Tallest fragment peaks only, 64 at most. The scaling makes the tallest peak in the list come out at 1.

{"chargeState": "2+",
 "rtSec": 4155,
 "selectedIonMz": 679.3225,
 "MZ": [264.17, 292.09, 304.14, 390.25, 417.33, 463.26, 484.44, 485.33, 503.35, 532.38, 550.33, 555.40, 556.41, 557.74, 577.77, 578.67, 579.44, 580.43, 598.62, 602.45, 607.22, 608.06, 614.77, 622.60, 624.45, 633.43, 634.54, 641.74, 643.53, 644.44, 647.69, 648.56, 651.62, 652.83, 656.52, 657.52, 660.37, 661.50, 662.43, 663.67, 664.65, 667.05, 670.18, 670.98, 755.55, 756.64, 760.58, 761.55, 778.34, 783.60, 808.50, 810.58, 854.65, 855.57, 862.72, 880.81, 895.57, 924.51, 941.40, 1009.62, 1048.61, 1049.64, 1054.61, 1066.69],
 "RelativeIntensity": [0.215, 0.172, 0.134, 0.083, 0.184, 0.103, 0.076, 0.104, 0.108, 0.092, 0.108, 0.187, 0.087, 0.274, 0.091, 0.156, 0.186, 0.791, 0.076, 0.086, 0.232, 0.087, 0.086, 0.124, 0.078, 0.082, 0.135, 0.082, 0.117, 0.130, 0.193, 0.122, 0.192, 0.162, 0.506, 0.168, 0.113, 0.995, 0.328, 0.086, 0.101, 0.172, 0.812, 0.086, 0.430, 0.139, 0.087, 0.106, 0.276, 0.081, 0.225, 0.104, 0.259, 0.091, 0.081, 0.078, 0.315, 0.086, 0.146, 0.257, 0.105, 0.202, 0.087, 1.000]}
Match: [Carbamidomethyl]-SFGNSEVYIER
Confidence: 70%
Next best: none
Neutral mass: 1356.630 Da
Marked peaks: 264.17 [a2]; 292.09 [b2]; 304.14 [y2]; 417.33 [y3]; 463.26 [b4]; 532.38 [b5-H2O]; 550.33 [b5]; 580.43 [y4]; 598.62 [y10-H2O^2+]; 670.18 [p-H2O^2+]; 778.34 [b7]; 808.50 [y6]; 895.57 [y7]; 924.51 [b8-NH3]; 941.40 [b8]; 1009.62 [y8]; 1048.61 [y9-H2O]; 1054.61 [b9]; 1066.69 [y9]

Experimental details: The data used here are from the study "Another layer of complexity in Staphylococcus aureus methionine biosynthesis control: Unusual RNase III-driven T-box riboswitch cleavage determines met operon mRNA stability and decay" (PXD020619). This sample is of Staphylococcus aureus subsp. aureus str. Newman origin. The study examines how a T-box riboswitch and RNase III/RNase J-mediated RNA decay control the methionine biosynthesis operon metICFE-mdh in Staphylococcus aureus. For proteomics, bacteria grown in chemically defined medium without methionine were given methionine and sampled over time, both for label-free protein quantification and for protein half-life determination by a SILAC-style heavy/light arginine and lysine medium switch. Protease for the digest: trypsin. MS/MS fragmentation: CID. Fragment m/z values are accurate only to about 0.5.